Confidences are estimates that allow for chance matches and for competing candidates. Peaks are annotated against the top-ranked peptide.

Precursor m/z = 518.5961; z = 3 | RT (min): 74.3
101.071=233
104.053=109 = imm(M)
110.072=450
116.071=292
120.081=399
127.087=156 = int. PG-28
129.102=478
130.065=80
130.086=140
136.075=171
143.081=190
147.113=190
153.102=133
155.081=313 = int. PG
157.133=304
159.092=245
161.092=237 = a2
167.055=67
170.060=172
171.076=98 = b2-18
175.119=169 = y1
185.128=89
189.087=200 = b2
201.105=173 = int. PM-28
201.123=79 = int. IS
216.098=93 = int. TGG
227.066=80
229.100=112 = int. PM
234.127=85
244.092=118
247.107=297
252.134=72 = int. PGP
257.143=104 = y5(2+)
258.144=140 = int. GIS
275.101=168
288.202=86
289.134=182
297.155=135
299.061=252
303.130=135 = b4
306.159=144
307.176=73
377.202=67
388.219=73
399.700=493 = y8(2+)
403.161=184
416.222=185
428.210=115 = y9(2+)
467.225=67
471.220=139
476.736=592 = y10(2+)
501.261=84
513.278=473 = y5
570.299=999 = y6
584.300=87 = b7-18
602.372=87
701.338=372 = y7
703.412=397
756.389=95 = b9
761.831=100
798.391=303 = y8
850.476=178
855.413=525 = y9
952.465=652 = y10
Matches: {"STGGISVPGPMGPSGPR": "almost certain"}
Modifications: none | Mass error: -0.2 ppm | Explained intensity: 50% | Bond coverage: 9 of 16 | From protein: Collagen alpha-1(I) chain (COL1A1, P02452) | Residues: 171-187 | Species: Homo sapiens

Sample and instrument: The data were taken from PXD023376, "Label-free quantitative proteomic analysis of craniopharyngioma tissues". The biological source of the sample is Homo sapiens. Sample conditions: material: tumor tissue; clinical group: papillary craniopharyngioma. Digestion enzyme: trypsin. These are HCD spectra acquired on Q Exactive Plus.